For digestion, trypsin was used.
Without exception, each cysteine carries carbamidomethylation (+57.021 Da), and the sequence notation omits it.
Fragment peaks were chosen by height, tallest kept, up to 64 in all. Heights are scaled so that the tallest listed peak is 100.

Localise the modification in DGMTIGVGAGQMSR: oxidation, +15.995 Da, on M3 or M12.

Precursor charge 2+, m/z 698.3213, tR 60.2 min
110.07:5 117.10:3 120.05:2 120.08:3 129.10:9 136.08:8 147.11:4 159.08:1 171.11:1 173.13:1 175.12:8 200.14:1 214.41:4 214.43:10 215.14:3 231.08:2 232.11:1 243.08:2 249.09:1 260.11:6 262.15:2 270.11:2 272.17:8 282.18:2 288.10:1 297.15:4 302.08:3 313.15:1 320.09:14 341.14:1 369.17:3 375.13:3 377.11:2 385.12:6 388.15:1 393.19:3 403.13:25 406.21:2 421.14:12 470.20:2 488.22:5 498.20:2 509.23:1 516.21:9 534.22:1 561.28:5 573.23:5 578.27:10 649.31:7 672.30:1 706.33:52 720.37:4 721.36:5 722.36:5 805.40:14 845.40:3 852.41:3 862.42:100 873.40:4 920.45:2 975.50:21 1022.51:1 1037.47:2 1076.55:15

The modification is placed on M3, which gives DGM[Oxidation]TIGVGAGQMSR. Looking at y7 at 706.33, y9 at 862.42 and y10 at 975.50, the match is with M3, not with M12.

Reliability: 0.99
Labelled peaks: 171.11 is internal IG; 175.12 is y1; 215.14 is internal TI; 231.08 is internal M[Oxidation]T-H2O; 232.11 is internal QM-CO; 249.09 is internal M[Oxidation]T; 260.11 is internal QM; 262.15 is y2; 302.08 is b3-H2O; 320.09 is b3; 393.19 is y3; 403.13 is b4-H2O; 421.14 is b4; 516.21 is b5-H2O; 534.22 is b5; 573.23 is b6-H2O; 578.27 is y5; 649.31 is y6; 672.30 is b7-H2O; 706.33 is y7; 805.40 is y8; 845.40 is y9-NH3; 862.42 is y9; 975.50 is y10; 1076.55 is y11